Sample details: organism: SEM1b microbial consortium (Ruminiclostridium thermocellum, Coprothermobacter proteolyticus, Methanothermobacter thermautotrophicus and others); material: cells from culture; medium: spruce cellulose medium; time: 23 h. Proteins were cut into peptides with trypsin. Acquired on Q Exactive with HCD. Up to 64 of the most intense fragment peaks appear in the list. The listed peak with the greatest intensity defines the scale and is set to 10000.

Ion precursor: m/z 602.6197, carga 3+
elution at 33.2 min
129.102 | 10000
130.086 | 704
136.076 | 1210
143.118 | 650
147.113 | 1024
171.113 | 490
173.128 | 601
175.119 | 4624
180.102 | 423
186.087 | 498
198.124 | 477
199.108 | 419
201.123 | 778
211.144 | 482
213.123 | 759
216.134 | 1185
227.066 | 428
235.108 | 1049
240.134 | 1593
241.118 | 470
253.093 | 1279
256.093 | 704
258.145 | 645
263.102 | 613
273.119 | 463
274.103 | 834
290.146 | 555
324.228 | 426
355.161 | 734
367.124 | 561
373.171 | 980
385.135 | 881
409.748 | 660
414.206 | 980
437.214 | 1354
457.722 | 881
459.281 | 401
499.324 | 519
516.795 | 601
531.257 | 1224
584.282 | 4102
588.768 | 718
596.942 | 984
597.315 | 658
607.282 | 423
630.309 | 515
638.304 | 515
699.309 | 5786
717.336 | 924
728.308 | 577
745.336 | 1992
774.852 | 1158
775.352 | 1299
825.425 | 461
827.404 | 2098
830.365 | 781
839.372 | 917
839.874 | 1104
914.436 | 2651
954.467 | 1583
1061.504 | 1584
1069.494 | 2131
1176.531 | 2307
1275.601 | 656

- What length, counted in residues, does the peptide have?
  15 residues in total.

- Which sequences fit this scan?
  KEDGTVDFSKDFFDR - near certain, 99%

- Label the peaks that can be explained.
  y1	175.119
y2	290.146
y3	437.214
y4	584.282
y5	699.309
y6	827.404
y6^2	414.206
y7	914.436
y7^2	457.722
y8	1061.504
y8^2	531.257
y9	1176.531
y9^2	588.768
y10	1275.601
y10^2	638.304
y12^2	717.336
y13^2	774.852
y14^2	839.372
b2	258.145
b3	373.171
b6	630.309
b7	745.336
y2-NH3	273.119
y14-H2O^2	830.365
b2-H2O	240.134
b2-NH3	241.118
b3-H2O	355.161
b7-NH3	728.308
precursor-NH3^3	596.942
int. TV-CO	173.128
int. SK-H2O	198.124
int. TV	201.123
int. SK	216.134
int. FS	235.108
int. DGT-H2O	256.093
int. DF	263.102
int. DGT	274.103
y13^2 M+1	775.352
y14^2 M+1	839.874

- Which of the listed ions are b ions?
  b2, b3, b6 and b7.